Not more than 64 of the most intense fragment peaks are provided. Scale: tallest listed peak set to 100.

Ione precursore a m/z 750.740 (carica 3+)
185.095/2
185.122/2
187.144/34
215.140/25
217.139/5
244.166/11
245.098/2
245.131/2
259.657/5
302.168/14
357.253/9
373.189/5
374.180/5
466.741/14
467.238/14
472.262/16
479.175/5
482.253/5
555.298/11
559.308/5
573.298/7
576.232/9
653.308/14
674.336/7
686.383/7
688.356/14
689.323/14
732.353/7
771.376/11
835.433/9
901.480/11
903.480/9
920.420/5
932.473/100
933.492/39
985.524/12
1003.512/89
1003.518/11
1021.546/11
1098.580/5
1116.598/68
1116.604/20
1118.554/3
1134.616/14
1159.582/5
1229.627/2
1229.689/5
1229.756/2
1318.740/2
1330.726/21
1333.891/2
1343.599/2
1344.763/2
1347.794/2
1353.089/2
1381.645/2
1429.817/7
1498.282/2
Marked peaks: y8 932.473, y9 1003.512, y10 1116.598, a2 187.144, b2 215.140, y12 1330.726, b10-H2O 1116.604, b10 1134.616, b3 302.168, y8^2 466.741, y6 688.356, b9 1021.546, b9-H2O 1003.518, y2 244.166, y16^2 901.480, y7 835.433, y3 357.253, PFESD internal 576.232, y13 1429.817, y5 559.308, FPQ internal 373.189, FESD internal 479.175, y10-H2O 1098.580, y11 1229.689, FP internal 245.131, b12 1318.740
Peptide candidates:
- TLSFPQFVTILAPFESDLPK, near certain
Molecular formula: C108H164N22O30 | Calculated monoisotopic mass: 2249.1984 Da | Share of listed intensity explained: 70% | Bond coverage: 14 of 19 | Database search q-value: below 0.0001 | Residues whose order the peaks leave open: T1-L2, P5-F7, S16-D17, P19-K20

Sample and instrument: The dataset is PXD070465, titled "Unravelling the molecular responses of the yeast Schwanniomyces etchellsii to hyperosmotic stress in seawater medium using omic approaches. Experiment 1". Schwanniomyces etchellsii was grown in freshwater-based (YPD) or seawater-based (SW-YPD) medium and sampled at different growth stages. Proteomes were compared to find molecular features behind its halotolerance. Recorded for this sample: organism: Schwanniomyces etchellsii; strain: CECT 11406; material: yeast cells. For digestion, trypsin was used. Which instrument? TripleTOF 6600+.